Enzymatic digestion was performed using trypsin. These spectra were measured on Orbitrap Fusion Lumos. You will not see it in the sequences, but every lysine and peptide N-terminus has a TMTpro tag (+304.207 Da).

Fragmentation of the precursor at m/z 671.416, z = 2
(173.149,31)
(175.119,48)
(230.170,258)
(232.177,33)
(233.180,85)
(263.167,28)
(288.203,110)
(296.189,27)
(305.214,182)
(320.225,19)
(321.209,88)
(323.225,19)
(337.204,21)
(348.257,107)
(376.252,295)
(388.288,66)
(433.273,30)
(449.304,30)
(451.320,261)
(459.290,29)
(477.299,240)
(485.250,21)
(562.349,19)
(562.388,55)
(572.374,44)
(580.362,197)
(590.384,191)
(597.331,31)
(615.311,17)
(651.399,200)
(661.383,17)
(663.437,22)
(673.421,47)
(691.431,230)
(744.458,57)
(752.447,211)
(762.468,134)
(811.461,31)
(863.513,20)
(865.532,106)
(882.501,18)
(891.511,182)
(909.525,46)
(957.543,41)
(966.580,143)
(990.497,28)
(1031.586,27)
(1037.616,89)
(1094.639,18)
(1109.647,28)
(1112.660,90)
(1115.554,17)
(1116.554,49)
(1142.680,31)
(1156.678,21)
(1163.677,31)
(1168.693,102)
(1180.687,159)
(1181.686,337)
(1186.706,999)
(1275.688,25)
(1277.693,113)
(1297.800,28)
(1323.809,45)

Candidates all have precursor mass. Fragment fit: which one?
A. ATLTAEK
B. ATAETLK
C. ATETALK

Candidate A, ATLTAEK. Matched ions (b and y): 13 for A, 7 for B and 7 for C.

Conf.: 99%
Fragment assignments: 305.21: intact tag; 348.26: a1; 376.25: b1; 433.27: y5²⁺; 449.30: a2; 451.32: y1; 459.29: b2-H2O; 477.30: b2; 562.35: y2-H2O; 562.39: a3; 572.37: b3-H2O; 580.36: y2; 590.38: b3; 651.40: y3; 663.44: a4; 673.42: b4-H2O; 691.43: b4; 744.46: b5-H2O; 752.45: y4; 762.47: b5; 863.51: a6; 865.53: y5; 891.51: b6; 966.58: y6